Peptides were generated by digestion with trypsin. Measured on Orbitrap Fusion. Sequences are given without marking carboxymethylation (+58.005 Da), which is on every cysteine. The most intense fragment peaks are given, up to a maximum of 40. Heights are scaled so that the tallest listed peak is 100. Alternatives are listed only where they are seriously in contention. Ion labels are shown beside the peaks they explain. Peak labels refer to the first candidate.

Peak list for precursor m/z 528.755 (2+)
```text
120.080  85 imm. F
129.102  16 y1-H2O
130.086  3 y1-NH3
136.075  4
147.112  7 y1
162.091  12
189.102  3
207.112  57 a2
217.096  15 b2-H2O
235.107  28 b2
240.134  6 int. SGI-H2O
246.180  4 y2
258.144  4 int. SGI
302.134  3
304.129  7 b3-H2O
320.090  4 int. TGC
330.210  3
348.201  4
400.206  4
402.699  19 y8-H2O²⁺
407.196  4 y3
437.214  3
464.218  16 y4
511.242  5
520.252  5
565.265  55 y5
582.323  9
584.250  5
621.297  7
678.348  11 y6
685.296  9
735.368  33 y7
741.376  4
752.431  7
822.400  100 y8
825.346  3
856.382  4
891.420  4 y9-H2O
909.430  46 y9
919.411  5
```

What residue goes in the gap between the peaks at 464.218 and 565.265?
With a residue mass of 101.048, threonine (T) matches the gap of 101.047.

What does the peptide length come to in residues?
It contains 10 residues.

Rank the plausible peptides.
FSSGITGCVK
Confidence: high, 99%

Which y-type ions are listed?
y1, y2, y3, y4, y5, y6, y7, y8 and y9.

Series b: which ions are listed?
b2.

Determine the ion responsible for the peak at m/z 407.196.
m/z 407.196 = y3; the last 3 residues (CVK), charge 1+.